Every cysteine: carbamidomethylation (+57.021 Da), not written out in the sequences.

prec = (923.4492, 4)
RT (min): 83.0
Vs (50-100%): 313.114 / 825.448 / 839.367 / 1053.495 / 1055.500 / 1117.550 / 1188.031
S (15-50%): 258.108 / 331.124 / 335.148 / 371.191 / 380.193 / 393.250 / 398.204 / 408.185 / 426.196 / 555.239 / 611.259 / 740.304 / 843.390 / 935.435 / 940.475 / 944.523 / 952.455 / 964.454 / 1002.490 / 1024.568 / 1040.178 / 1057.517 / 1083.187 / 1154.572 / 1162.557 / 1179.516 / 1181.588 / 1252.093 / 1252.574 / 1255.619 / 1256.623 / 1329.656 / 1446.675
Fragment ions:
b(3)-H2O 313.114
b(3) 331.124
y(2) 335.148
b(4)-H2O 426.196
b(5)-H2O 555.239
y(4) 611.259
y(5) 740.304
y(6) 839.367
y(13)^2 843.390
y(23)^3 935.435
y(7) 952.455
y(24)^3 964.454
y(8) 1053.495
b(10)-NH3 1057.517
y(19)-NH3^2 1179.516
y(9) 1181.588
y(19)^2 1188.031
y(20)^2 1252.093
Assignment: ENSIEILSSTIKPYNAEDNENFKTIVEFECR as its M+1 isotope
Match confidence: 0.90
Could also be: none found
Elemental formula: C160H249N41O57S; Theoretical neutral mass: 3688.7567 Da; Intensity explained: 46%; Backbone bonds with an ion: 13 of 30; Species: Homo sapiens; Observed mass: 3689.768 Da (M+1 peak); Residues whose order the peaks leave open: E1-S3, I4-L7, S9-I11, P13-D18, N19-F22, F28-E29, C30-R31

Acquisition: The biological source of the sample is Homo sapiens. The sample: clinical group: rheumatoid arthritis; material: CD14+ monocytes; method: LC-MS/MS Q Exactive. Proteolysis was carried out with trypsin. Method used for fragmentation: HCD.